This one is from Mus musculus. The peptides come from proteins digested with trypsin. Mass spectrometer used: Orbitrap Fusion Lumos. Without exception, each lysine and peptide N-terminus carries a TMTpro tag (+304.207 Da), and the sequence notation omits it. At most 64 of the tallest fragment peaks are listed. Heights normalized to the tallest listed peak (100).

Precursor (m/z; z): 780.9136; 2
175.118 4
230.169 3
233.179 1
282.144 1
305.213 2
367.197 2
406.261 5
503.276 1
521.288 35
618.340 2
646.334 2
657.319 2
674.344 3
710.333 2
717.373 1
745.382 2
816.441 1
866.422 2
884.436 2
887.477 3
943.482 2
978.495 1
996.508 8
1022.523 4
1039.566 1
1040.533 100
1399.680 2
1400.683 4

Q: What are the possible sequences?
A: TDPPTAPTTAER
Confidence in the match: 99%

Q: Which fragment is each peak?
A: 175.118 (y1), 305.213 (whole tag), 367.197 (int(PPTA)), 406.261 (b1), 503.276 (b2-H2O), 521.288 (b2), 618.340 (b3), 657.319 (y6-NH3), 674.344 (y6), 745.382 (y7), 816.441 (b5), 887.477 (b6), 943.482 (y9), 1022.523 (y10-H2O), 1040.533 (y10)

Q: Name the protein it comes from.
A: Tapasin-related protein (Tapbpl, Q8VD31), residues 21 to 32.

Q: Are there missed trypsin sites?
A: None were missed.

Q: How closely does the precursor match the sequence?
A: m/z calculated: 780.9131. Resulting error: +0.7 ppm.